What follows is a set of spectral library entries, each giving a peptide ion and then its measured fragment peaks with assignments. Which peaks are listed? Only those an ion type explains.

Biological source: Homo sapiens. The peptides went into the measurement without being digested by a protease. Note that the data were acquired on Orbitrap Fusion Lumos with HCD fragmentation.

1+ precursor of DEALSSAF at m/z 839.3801
120.081 ... 4 "imm. F"
166.086 ... 8 "y1"
201.087 ... 9 "int. EA"
201.123 ... 7 "int. LS"
217.082 ... 8 "a2"
237.123 ... 8 "y2"
245.077 ... 61 "b2"
316.114 ... 100 "b3"
429.198 ... 15 "b4"
498.219 ... 6 "b5-H2O"
516.230 ... 5 "b5"
656.289 ... 5 "b7-H2O"
Assignment confidence: 0.99

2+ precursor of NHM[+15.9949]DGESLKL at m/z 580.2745
110.071 ... 19 "imm. H"
224.114 ... 14 "a2"
235.083 ... 38 "b2-NH3"
242.186 ... 20 "y2-H2O"
243.170 ... 11 "y2-NH3"
252.109 ... 89 "b2"
260.197 ... 90 "y2"
335.146 ... 15 "b3-CH4SO"
399.145 ... 15 "b3"
460.313 ... 15 "y4"
491.254 ... 17 "y9-CH4SO²⁺"
514.173 ... 18 "b4"
523.252 ... 42 "y9²⁺"
548.275 ... 100 "precursor-CH4SO²⁺"
571.762 ... 85 "precursor-NH3²⁺"
646.378 ... 14 "y6"
683.211 ... 12 "b6-NH3"
700.234 ... 32 "b6"
723.269 ... 11 "b7-CH4SO"
761.402 ... 22 "y7"
769.254 ... 32 "b7-H2O"
770.248 ... 17 "b7-NH3"
787.266 ... 45 "b7"
836.355 ... 40 "b8-CH4SO"
844.441 ... 36 "y8-CH4SO"
872.357 ... 21 "a8"
882.341 ... 71 "b8-H2O"
900.352 ... 87 "b8"
908.441 ... 66 "y8"
Assignment confidence: 0.99

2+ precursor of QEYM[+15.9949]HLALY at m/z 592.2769
136.076 ... 64 "imm. Y"
157.134 ... 10 "int. LA-CO"
182.081 ... 63 "y1"
185.128 ... 14 "int. LA"
230.114 ... 15 "a2"
258.109 ... 11 "b2"
295.165 ... 33 "y2"
344.131 ... 23 "b5-H2O²⁺"
400.673 ... 49 "b6-H2O²⁺"
409.678 ... 11 "b6²⁺"
436.192 ... 93 "b7-H2O²⁺"
492.734 ... 11 "b8-H2O²⁺"
687.256 ... 41 "b5-H2O"
688.240 ... 36 "b5-NH3"
705.266 ... 10 "b5"
801.324 ... 53 "b6-NH3"
818.346 ... 10 "b6"
871.378 ... 21 "b7-H2O"
872.362 ... 100 "b7-NH3"
889.388 ... 21 "b7"
985.449 ... 21 "b8-NH3"
Assignment confidence: 0.99